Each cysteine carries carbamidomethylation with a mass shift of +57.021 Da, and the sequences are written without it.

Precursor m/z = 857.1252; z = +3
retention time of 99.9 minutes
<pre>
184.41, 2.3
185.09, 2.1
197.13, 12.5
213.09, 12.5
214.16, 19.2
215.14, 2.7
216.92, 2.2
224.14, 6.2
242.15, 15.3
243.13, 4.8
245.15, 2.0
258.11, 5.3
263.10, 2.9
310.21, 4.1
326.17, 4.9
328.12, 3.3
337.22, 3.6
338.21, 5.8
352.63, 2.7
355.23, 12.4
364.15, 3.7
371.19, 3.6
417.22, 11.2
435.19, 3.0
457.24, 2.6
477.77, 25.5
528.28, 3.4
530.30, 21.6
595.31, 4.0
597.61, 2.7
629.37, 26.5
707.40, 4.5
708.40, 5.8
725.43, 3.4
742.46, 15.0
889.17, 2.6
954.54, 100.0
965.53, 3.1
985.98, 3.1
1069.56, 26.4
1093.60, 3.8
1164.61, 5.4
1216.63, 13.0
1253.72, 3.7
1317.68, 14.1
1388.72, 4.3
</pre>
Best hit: QLIEQLKEQAATFDPDIVLNQR
Estimated probability: 0.99
Modifications: none
Precursor error: -0.4 ppm
Matched intensity: 89%
Bonds covered: 11 of 21
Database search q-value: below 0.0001
From protein: Ferredoxin--NADP reductase 1 (ycgT, O31475)
Protein positions: 68-89
Organism: Bacillus subtilis
Neutral mass: 2568.354 Da
Marked peaks:
- y3 +NQR, 417.22
- y4 +L, 530.30
- y5 +V, 629.37
- y6 +I, 742.46
- y8 +PD, 954.54
- y8++, 477.77
- y9 +D, 1069.56
- y10 +F, 1216.63
- y11 +T, 1317.68
- y12 +A, 1388.72
- y20++, 1164.61
- b2 +QL, 242.15
- b3 +I, 355.23
- b2-H2O, 224.14
- b3-H2O, 337.22
- b3-NH3, 338.21
- b5-NH3, 595.31
- b6-H2O, 707.40
- b6-NH3, 708.40
- b8-NH3, 965.53
- b9-NH3, 1093.60
- a2, 214.16
- int DP-CO, 185.09
- int DP, 213.09
- int IE-CO, 215.14
- int IE, 243.13
- int EQ, 258.11
- int FD, 263.10
- int PDI, 326.17
- int DPD, 328.12
- int TFD, 364.15
- int IEQ, 371.19
- int KEQA, 457.24

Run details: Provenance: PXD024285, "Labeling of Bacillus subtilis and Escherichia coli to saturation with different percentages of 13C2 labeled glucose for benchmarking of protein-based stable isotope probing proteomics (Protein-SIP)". The study's record names Escherichia coli and Bacillus subtilis subsp. subtilis 6051-HGW. Experimental condition: strain: ATCC 6051; material: cells; medium: Bacillus minimal medium with glucose; treatment: glucose-2-13C labeling; dose: 0% 13C2 glucose (natural abundance). The protease used was trypsin. Instrument: Q Exactive Plus, HCD.